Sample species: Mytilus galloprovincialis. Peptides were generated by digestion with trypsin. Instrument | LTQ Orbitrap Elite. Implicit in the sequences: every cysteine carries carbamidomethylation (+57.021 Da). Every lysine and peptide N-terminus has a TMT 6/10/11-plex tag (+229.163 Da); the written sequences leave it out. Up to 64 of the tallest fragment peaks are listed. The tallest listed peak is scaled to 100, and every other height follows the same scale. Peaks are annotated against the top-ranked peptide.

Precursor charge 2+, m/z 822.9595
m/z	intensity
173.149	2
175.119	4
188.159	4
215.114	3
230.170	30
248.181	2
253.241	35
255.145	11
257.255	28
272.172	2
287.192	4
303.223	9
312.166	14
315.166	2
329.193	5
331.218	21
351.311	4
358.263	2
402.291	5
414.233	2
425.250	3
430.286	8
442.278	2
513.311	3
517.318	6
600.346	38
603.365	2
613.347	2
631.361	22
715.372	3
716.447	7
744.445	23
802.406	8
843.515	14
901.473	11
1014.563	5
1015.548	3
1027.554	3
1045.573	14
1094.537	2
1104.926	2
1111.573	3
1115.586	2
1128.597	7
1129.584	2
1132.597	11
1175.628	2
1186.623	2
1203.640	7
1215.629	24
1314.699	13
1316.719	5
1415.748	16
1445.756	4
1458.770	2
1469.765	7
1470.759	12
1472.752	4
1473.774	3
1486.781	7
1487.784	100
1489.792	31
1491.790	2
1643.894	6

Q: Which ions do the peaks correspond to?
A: 175.119: y_1, 230.170: tag ion, 255.145: y_2-NH3, 272.172: y_2, 303.223: a_1, 312.166: y_3-NH3, 315.166: internal-SNL, 329.193: y_3, 331.218: b_1, 402.291: a_2, 414.233: internal-VSNL, 425.250: y_4-NH3, 430.286: b_2, 442.278: y_4, 513.311: y_5, 517.318: b_3, 600.346: y_6, 603.365: a_4, 613.347: b_4-H2O, 631.361: b_4, 715.372: y_7, 716.447: a_5, 744.445: b_5, 802.406: y_8, 843.515: b_6, 901.473: y_9, 1014.563: y_10, 1027.554: b_8-H2O, 1045.573: b_8, 1111.573: y_11-NH3, 1115.586: b_9-NH3, 1128.597: y_11, 1132.597: b_9, 1186.623: b_10-NH3, 1203.640: b_10, 1215.629: y_12, 1314.699: y_13, 1316.719: b_11

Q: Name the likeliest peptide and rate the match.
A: TVSNLVSDSALGPR
Confidence: 99%